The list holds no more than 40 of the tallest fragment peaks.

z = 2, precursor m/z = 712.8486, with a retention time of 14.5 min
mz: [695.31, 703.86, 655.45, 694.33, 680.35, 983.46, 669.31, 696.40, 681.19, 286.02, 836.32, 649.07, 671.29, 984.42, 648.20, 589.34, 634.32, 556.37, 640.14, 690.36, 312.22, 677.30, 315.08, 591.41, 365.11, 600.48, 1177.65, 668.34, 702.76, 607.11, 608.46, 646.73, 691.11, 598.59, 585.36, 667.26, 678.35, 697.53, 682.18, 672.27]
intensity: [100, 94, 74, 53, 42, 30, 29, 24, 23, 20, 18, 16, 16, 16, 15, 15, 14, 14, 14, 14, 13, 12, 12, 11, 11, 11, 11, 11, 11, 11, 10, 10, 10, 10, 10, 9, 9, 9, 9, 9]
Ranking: {"[Formyl]-EGVKFDESEKTK": "75%"}
Measured neutral mass: 1423.683 Da
What each peak is:
m/z 836.32: y7
m/z 983.46: y8
m/z 556.37: y9(2+)
m/z 634.32: y11(2+)
m/z 589.34: b5
m/z 1177.65: b10
m/z 286.02: a3
m/z 703.86: precursor-H2O(2+)
m/z 984.42: y8 isotope

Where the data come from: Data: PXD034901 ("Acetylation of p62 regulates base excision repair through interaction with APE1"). The sample derives from Homo sapiens. Experimental condition: material: cells; genotype: Flag-p62 K264Q (acetylation-mimic) expression; treatment: pull-down bait Flag-p62-K264Q; extract: Flag-M2 affinity purification. Protease for the digest: trypsin. MS instrument: LTQ Orbitrap Elite | fragmentation: CID. MS2 resolution: low (0.5 m/z tolerance).